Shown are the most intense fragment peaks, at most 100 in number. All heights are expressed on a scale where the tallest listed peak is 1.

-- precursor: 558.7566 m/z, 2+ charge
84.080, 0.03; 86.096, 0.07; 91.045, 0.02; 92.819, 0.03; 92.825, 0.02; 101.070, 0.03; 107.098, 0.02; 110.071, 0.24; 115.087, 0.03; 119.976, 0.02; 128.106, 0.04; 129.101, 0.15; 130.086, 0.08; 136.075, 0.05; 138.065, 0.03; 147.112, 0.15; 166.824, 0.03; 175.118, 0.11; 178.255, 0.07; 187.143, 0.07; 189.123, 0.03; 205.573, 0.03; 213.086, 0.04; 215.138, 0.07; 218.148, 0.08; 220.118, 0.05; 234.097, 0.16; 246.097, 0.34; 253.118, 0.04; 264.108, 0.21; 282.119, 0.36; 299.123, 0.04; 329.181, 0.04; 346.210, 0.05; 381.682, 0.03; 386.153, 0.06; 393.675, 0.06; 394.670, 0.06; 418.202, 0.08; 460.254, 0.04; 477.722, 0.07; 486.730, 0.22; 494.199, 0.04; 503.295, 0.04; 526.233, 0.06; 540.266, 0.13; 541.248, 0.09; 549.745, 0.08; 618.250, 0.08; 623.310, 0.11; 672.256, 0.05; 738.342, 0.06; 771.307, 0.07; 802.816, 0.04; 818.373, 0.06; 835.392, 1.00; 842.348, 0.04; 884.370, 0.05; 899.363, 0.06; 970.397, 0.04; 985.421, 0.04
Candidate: GSHPDYNQAK (secure, 99%)
Chemical formula: C47H69N15O17
Mass error: -0.8 ppm
Matched intensity: 64%
Bond coverage: 8 of 9
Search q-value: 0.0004
Precursor neutral mass: 1115.499 Da
Specificity: one end was not made by the enzyme
Residues whose order the peaks leave open: G1-S2
Annotation: [(147.112, "y1"), (218.148, "y2"), (346.210, "y3"), (460.254, "y4"), (623.310, "y5"), (738.342, "y6"), (835.392, "y7"), (418.202, "y7^2"), (486.730, "y8^2"), (282.119, "b3"), (494.199, "b5"), (771.307, "b7"), (386.153, "b7^2"), (899.363, "b8"), (970.397, "b9"), (129.101, "y1-18"), (130.086, "y1-17"), (329.181, "y3-17"), (818.373, "y7-17"), (477.722, "y8-18^2"), (264.108, "b3-18"), (549.745, "precursor-18^2"), (213.086, "PD internal"), (618.250, "PDYNQ internal"), (84.080, "imm. K-17"), (101.070, "imm. Q"), (110.071, "imm. H"), (136.075, "imm. Y")]

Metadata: Conditions of this sample: organism: Saccharomyces cerevisiae. Proteins were digested with trypsin. The fragmentation method was HCD.